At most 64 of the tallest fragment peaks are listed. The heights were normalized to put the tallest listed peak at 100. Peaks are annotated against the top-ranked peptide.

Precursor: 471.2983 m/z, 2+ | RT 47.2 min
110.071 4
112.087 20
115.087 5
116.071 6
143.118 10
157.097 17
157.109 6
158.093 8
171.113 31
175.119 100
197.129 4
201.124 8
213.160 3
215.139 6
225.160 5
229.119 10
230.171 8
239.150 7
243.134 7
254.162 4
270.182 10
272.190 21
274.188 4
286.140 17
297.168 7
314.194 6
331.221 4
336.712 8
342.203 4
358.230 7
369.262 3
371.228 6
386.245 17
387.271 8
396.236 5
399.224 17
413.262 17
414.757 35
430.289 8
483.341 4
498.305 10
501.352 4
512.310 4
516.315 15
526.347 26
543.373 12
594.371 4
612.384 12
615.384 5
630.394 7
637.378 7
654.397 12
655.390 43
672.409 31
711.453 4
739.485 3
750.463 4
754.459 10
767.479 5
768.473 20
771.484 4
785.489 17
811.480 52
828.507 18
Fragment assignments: y1 +R at 175.119, y2 +R at 331.221, y3 +V at 430.289, y4 +I at 543.373, y4^2+ at 272.190, y5^2+ +E at 336.712, y6 +V at 771.484, y6^2+ at 386.245, y7 +G at 828.507, y7^2+ at 414.757, b2 +LG at 171.113, b3 +V at 270.182, b4 +E at 399.224, b5 +I at 512.310, b7 +VR at 767.479, y1-H2O at 157.109, y1-NH3 at 158.093, y2-NH3 at 314.194, y3-NH3 at 413.262, y4-NH3 at 526.347, y5-NH3 at 655.390, y6-NH3 at 754.459, y7-NH3 at 811.480, a2 at 143.118, a4 at 371.228, a7 at 739.485, int(GV) at 157.097, int(VE-CO) at 201.124, int(IV) at 213.160, int(EI-CO) at 215.139, int(VE) at 229.119, int(EI) at 243.134, int(GVE) at 286.140, int(VEI) at 342.203, int(IVR) at 369.262, int(EIVR) at 498.305, imm R-NH3 at 112.087
Leading candidate: LGVEIVRR
Assignment confidence: high, 99%
Other contenders: none
Precursor error: +0.3 ppm
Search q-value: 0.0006
Organism: Drosophila melanogaster

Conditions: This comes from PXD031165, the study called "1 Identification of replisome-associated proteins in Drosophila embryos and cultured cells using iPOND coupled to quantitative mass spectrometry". Taxonomy: Drosophila melanogaster. Sample details: extract: iPOND streptavidin pull-down of EdU-labelled nascent chromatin; multiplexed conditions: EdU pulse and thymidine chase replicates. Proteins were proteolysed with trypsin. Method used for fragmentation: HCD.